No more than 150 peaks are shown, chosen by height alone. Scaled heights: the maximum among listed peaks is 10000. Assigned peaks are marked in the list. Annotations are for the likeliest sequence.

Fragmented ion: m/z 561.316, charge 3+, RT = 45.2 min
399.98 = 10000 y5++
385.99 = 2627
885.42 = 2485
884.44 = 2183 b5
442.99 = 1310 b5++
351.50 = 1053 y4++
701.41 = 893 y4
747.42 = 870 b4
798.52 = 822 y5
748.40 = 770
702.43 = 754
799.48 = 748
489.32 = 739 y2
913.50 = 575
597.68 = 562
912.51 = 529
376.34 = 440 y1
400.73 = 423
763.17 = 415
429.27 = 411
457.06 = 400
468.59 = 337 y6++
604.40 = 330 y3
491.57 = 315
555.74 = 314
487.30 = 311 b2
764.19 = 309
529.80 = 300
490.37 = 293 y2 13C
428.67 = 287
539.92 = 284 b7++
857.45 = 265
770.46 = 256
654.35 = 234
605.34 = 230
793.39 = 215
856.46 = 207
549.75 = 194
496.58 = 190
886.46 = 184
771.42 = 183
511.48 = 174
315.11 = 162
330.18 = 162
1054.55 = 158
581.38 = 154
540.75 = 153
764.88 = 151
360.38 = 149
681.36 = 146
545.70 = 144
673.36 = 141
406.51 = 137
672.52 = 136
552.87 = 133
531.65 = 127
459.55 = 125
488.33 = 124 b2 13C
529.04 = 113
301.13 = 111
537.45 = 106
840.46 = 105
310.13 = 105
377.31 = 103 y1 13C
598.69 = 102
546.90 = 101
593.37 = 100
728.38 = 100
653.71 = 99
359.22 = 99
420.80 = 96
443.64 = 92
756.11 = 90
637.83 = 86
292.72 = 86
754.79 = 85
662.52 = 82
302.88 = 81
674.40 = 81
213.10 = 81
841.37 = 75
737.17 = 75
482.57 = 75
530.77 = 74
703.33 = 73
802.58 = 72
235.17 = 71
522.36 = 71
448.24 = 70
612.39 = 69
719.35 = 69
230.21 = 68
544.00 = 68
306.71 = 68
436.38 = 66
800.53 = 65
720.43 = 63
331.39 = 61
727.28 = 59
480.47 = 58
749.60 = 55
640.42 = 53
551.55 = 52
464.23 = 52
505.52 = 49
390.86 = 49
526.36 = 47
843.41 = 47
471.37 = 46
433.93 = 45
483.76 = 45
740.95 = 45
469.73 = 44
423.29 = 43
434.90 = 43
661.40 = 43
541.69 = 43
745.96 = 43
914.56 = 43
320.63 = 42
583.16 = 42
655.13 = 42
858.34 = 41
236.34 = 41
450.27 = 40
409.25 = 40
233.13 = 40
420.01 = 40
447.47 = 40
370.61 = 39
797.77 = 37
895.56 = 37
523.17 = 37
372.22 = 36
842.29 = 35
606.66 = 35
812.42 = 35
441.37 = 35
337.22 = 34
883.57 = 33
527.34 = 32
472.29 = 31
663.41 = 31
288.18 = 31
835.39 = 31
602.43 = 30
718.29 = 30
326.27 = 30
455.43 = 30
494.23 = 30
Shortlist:
1) [TMT6plex]-EQPYHPPDIK[TMT6plex]: confident
Theoretical neutral mass: 1680.9241 Da
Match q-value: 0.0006
Order taken from the database: E1-Q2, P3-Y4

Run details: The sample was obtained from Homo sapiens. Experimental condition: run type: fraction series; strain: Jurkat; material: cells; health: T-cell acute lymphoblastic leukemia cell line; time: 4 hours; tmt channels: vehicle (DMSO) x3, ALV1 1 µM, ALV2 1 µM; fraction: 7. The proteins were cleaved with trypsin. Which instrument and fragmentation? Orbitrap Fusion Lumos and CID. Fragment tolerance: 0.5 m/z.